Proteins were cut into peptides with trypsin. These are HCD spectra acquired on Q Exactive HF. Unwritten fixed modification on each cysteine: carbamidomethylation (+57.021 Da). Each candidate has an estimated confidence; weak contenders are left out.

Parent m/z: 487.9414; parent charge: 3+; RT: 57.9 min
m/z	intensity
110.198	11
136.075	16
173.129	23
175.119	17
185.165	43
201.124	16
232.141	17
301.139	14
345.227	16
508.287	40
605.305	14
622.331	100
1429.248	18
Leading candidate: LVSIENALNYLGR
Posterior probability: 90%
Modified residues: none; Formula: C65H108N18O20; Calculated mass: 1460.7987 Da; Stretches of unproven order: L1-L8
Fragment matches:
* 136.075 = immonium Y
* 173.129 = int. SI-CO
* 175.119 = y1
* 185.165 = a2
* 201.124 = int. SI
* 232.141 = y2
* 345.227 = y3
* 508.287 = y4
* 605.305 = y5-NH3
* 622.331 = y5